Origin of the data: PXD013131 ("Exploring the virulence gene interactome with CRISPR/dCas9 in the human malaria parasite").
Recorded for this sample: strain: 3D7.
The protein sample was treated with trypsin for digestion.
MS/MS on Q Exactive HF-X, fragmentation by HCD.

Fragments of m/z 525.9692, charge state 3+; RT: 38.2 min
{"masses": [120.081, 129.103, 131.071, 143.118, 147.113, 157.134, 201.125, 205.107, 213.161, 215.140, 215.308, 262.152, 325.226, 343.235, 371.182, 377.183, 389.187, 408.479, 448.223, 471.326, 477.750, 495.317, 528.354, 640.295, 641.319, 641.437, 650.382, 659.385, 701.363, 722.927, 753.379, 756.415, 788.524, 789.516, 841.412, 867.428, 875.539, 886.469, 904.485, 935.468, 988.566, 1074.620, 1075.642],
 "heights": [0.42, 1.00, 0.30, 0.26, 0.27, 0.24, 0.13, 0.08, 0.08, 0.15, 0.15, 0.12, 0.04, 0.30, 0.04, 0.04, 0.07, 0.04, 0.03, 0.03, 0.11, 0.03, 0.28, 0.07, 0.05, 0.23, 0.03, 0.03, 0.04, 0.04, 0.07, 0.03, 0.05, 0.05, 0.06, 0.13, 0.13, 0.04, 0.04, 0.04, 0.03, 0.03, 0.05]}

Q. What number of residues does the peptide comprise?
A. 14 residues in total.

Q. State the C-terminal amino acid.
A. K, that is, lysine.

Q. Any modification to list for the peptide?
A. Negative.

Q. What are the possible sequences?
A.
* MKEIAQSFLGKPVK (confidence 99%)

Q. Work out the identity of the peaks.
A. 147.113 y1 | 343.235 y3 | 471.326 y4 | 528.354 y5 | 641.437 y6 | 875.539 y8 | 722.927 y13²⁺ | 389.187 b3 | 701.363 b6 | 935.468 b8 | 129.103 y1-H2O | 325.226 y3-H2O | 120.081 immonium F

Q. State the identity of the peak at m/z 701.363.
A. The identity of the m/z 701.363 peak is b6: the first 6 residues (MKEIAQ), charge 1+.

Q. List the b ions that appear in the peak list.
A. b3, b6 and b8.

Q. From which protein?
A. Endoplasmic reticulum chaperone BIP (PF3D7_0917900, Q8I2X4), residues 151 to 164.

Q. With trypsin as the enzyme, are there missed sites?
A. 1 missed, following K2.